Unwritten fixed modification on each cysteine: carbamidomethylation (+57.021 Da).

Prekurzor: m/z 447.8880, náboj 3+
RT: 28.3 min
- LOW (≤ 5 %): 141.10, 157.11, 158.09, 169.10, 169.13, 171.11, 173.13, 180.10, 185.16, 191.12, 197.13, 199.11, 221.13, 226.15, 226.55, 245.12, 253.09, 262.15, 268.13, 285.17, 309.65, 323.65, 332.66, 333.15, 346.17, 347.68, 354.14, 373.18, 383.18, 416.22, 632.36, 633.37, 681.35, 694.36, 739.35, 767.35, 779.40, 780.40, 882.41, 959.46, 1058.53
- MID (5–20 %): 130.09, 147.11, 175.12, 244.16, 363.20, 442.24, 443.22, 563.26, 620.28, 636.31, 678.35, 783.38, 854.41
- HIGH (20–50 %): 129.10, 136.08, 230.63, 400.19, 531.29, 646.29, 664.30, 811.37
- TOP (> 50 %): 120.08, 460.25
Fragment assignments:
mz,ion
175.12,y1 +R
262.15,y2 +S
363.20,y3 +T
460.25,y4 +P
230.63,y4^2
531.29,y5 +A
678.35,y6 +F
779.40,y7 +T
285.17,b2 +RQ
400.19,b3 +D
563.26,b4 +Y
664.30,b5 +T
332.66,b5^2
811.37,b6 +F
882.41,b7 +A
157.11,y1-H2O
158.09,y1-NH3
245.12,y2-NH3
346.17,y3-NH3
442.24,y4-H2O
443.22,y4-NH3
646.29,b5-H2O
323.65,b5-H2O^2
636.31,a5
783.38,a6
854.41,a7
141.10,AP-CO internal
169.10,AP internal
171.11,PT-CO internal
199.11,PT internal
120.08,immonium F
136.08,immonium Y
Proposed sequence: RQDYTFAPTSR
Reliability: high, 99%
Mods: none
Chemical formula: C58H88N18O19
Calculated monoisotopic mass: 1340.6473 Da
Precursor error: -3.8 ppm
Intensity explained: 77%
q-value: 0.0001
Source protein: Zn-dependent protease-like protein (Ferpe_1909, H9UEL5)

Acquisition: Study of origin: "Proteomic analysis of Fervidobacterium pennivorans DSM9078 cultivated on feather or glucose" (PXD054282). The sample was prepared from Fervidobacterium pennivorans DSM 9078. Sample conditions: strain: DSM 9078; genome: CP003260. Digestion of the proteins employed trypsin. The measurements were made on Orbitrap Exploris 480.